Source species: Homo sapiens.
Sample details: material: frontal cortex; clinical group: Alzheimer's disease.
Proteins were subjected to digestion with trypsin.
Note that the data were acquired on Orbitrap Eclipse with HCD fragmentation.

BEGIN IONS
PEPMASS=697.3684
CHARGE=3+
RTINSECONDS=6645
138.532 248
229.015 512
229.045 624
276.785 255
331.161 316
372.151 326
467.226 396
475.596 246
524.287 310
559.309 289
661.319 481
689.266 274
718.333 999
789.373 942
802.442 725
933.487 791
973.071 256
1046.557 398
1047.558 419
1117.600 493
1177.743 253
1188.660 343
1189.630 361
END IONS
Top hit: (pyro)-QVHLLLDMLAAIAGPENSSK
Reliability: 0.90
Other contenders: none
Modified residues: cyclisation to pyroglutamate on the N-terminus
Calculated monoisotopic mass: 2089.0878 Da
Matched intensity: 60%
Cleavages seen: 8 of 19
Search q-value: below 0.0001
Organism: Homo sapiens
Order taken from the database: Q1-D7, P15-K20
Ion assignments: [(661.319, "y6+"), (331.161, "y6++"), (718.333, "y7+"), (789.373, "y8+"), (802.442, "b7+"), (933.487, "b8+"), (1046.557, "b9+"), (1117.600, "b10+"), (559.309, "b10++"), (1188.660, "b11+"), (1047.558, "b9+ isotope")]